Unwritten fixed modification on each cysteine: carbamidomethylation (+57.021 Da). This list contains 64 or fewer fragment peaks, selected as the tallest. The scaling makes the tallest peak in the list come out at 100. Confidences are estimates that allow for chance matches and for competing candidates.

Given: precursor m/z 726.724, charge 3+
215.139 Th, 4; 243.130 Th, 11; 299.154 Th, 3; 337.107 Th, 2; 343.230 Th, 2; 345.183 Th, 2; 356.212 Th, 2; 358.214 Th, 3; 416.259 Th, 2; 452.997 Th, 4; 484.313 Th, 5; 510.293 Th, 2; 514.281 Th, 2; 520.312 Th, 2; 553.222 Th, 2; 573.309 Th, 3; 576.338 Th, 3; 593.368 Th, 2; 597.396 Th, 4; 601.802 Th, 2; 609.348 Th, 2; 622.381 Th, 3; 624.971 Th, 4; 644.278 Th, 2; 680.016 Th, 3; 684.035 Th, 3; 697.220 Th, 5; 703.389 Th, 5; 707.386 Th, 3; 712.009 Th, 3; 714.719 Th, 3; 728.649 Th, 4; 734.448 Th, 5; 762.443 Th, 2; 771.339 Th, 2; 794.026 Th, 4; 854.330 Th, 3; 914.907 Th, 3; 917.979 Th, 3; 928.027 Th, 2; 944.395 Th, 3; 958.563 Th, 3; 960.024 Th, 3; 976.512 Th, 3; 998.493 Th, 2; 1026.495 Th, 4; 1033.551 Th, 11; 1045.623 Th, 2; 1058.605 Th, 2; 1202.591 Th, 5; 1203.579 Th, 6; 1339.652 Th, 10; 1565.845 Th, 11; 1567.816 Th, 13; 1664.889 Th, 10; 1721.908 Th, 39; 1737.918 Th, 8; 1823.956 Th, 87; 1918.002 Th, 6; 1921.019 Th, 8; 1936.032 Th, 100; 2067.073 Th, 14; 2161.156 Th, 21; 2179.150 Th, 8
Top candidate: LELTGVLLHPEWSLATGWR
Match probability: 95%
Mods: none; Chemical formula: C102H156N26O27; Theoretical neutral mass: 2177.1633 Da; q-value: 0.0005; Protein match: Mitochondrial import inner membrane translocase subunit TIM50 (Timm50, Q9D880); Position in protein: 152-170
Labelled peaks: {"a2": 215.139, "b2": 243.130, "b3": 356.212, "b5": 514.281, "y10^2": 601.802, "y6": 703.389, "b9-H2O": 958.563, "y17-NH3^2": 960.024, "y8": 976.512, "y10": 1202.591, "y11": 1339.652, "y13": 1565.845, "y14": 1664.889, "y15": 1721.908, "y17-H2O": 1918.002, "y17": 1936.032}

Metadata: Organism(s): Mus musculus. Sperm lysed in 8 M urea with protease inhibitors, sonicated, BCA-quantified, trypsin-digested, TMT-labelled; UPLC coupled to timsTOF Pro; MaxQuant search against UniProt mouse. The sample: material: sperm from caudal epididymis; time: 8 weeks old; multiplexed genotypes: Tmem232 knockout and wild type. Proteolytic enzyme: trypsin. Spectrometer: timsTOF Pro. Processing: isotope clusters collapsed and converted to charge 1; other peaks left as measured.